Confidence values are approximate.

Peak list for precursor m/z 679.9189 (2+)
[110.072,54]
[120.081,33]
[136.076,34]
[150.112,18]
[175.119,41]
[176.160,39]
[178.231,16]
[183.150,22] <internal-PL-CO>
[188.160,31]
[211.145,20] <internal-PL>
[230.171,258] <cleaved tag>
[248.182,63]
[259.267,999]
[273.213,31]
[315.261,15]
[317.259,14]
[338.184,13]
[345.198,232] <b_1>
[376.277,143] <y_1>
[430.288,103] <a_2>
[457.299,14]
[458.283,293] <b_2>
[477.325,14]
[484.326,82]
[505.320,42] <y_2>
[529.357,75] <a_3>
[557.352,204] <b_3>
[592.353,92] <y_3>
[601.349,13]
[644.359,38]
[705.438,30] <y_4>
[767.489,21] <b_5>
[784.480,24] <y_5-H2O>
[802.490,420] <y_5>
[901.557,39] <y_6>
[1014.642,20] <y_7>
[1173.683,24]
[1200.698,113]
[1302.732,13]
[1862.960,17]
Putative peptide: [TMT6plex]-DLVPLSEK[TMT6plex] [0.99]
From protein: Oligopeptide transport ATP-binding protein OppD (oppD, P24136) | Protein positions: 79-86 | Protein's organism: Bacillus subtilis

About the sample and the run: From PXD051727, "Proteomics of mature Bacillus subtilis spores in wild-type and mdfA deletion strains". The sample was obtained from Bacillus subtilis PY79. Cleaved with trypsin. Note that the instrument was Orbitrap Fusion.